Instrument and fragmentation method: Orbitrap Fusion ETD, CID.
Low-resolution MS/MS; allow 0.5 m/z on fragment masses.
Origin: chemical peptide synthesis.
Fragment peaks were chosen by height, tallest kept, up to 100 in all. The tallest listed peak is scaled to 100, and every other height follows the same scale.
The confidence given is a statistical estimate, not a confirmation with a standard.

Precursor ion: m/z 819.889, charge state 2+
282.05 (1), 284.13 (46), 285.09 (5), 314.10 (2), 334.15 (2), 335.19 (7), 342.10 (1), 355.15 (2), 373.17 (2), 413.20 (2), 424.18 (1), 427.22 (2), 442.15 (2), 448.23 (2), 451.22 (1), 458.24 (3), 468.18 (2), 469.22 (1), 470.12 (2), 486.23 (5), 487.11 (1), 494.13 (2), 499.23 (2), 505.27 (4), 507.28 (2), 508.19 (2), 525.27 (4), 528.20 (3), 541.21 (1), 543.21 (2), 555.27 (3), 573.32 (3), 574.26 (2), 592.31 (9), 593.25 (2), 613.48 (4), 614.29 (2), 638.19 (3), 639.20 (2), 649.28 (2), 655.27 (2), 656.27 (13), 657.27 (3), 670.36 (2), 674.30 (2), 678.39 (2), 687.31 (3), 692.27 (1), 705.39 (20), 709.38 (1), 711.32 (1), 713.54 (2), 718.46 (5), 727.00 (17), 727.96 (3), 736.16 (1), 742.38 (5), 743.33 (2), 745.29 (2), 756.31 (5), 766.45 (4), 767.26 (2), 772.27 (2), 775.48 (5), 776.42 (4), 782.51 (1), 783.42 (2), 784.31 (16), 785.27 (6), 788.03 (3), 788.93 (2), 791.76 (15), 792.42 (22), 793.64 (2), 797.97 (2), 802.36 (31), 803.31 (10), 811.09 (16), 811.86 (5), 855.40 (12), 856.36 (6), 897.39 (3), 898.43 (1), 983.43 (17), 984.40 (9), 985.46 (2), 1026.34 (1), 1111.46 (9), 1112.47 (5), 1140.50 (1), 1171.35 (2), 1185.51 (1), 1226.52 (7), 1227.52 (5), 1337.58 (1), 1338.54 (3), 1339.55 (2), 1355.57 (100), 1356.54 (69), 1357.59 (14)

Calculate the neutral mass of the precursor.
Using (m/z − 1.00728) × 2, the mass is 1637.763 Da.

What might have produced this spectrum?
RVNENELQQDEPPA - near certain, 99%

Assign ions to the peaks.
284.13 [y(3)], 528.20 [y(5)], 638.19 [y(6)-H2O], 656.27 [y(6)], 657.27 [y(6) 13C], 727.00 [b(12)²⁺], 742.38 [b(6)], 743.33 [b(6) 13C], 784.31 [y(7)], 785.27 [y(7) 13C], 811.09 [parent-H2O²⁺], 855.40 [b(7)], 856.36 [b(7) 13C], 897.39 [y(8)], 898.43 [y(8) 13C], 983.43 [b(8)], 984.40 [b(8) 13C], 1111.46 [b(9)], 1112.47 [b(9) 13C], 1226.52 [b(10)], 1227.52 [b(10) 13C], 1338.54 [b(11)-NH3], 1339.55 [b(11)-NH3 13C], 1355.57 [b(11)], 1356.54 [b(11) 13C]

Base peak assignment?
The identity of the m/z 1355.57 peak is b(11): the first 11 residues (RVNENELQQDE), charge 1+.

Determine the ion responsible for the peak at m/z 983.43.
Ion: b(8). m/z: 983.43. Corresponds to the first 8 residues (RVNENELQ), charge 1+.

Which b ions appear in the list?
b6, b7, b8, b9, b10, b11 and b12.